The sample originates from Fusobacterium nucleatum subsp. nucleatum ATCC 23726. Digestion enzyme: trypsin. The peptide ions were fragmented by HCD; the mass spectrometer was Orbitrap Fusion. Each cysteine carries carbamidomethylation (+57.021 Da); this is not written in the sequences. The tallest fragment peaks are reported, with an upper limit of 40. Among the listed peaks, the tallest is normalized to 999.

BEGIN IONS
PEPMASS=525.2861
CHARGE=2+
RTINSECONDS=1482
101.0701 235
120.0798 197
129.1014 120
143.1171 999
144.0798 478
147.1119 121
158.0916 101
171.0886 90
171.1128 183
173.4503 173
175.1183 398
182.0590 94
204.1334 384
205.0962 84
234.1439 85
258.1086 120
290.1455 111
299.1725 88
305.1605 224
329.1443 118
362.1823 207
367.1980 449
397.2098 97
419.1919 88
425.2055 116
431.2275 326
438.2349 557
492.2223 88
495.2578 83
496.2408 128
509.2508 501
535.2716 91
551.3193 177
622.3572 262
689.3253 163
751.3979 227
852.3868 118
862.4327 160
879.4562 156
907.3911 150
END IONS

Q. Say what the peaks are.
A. y1 +K 147.11, y2 +G 204.13, y3 +Y 367.20, y4 +A 438.23, y5 +I 551.32, y6 +A 622.36, y7 +E 751.40, y8 +Q 879.46, b2 +GI 171.11, b3 +Q 299.17, y1-H2O 129.10, y8-NH3 862.43, y8-H2O++ 431.23, a2 143.12, internal QE 258.11, internal QEA 329.14, Imm-Q 101.07

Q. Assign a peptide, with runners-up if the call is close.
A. GIQEAIAYGK (confidence 0.99)

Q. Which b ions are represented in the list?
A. b2 and b3.

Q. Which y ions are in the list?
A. y1, y2, y3, y4, y5, y6, y7 and y8.

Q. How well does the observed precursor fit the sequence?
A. A theoretical m/z of 525.2849 puts the error at +2.2 ppm.

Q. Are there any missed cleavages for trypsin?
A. It has none.